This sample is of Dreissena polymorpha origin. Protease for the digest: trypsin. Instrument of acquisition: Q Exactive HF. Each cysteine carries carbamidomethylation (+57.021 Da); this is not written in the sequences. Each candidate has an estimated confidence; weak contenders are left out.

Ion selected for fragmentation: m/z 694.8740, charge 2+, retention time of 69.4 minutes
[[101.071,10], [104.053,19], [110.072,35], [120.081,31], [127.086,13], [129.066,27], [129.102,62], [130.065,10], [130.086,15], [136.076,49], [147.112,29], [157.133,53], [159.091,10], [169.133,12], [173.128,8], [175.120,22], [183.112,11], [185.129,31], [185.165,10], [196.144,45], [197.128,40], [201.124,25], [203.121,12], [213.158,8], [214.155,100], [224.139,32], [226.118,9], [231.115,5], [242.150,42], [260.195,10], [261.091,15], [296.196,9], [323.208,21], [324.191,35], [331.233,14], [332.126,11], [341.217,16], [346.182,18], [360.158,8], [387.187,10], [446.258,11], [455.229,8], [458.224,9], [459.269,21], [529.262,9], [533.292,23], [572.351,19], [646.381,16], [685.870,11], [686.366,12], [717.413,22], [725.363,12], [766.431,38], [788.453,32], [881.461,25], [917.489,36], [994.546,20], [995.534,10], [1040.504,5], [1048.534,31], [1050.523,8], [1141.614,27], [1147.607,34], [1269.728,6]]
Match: QIVMEAALSDAIK
Confidence: 0.99
Alternatives: -
Modifications: none | Formula: C60H105N15O20S | Monoisotopic mass: 1387.7381 Da | Mass error: -3.3 ppm | Matched intensity: 62% | Bond coverage: 11 of 12 | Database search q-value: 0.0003 | Order taken from the database: Q1-I2
Matched peaks: 101.07: a(1), 104.05: Imm-M, 129.10: y(1)-H2O, 130.09: y(1)-NH3, 147.11: y(1), 157.13: int(AL-CO), 173.13: int(LS-CO), 183.11: int(LS-H2O), 185.13: int(AL), 185.17: int(IV-CO), 201.12: int(LS), 203.12: int(VM-CO), 213.16: int(IV), 214.16: a(2), 224.14: b(2)-H2O, 231.12: int(VM), 242.15: b(2), 260.20: y(2), 261.09: int(ME), 323.21: b(3)-H2O, 324.19: b(3)-NH3, 331.23: y(3), 332.13: int(MEA), 341.22: b(3), 360.16: int(VME), 387.19: int(ALSD), 446.26: y(4), 455.23: b(4)-NH3, 533.29: y(5), 646.38: y(6), 685.87: parent-H2O²⁺, 686.37: parent-NH3²⁺, 717.41: y(7), 725.36: b(7)-H2O, 788.45: y(8), 917.49: y(9), 1040.50: b(10)-H2O, 1048.53: y(10), 1147.61: y(11)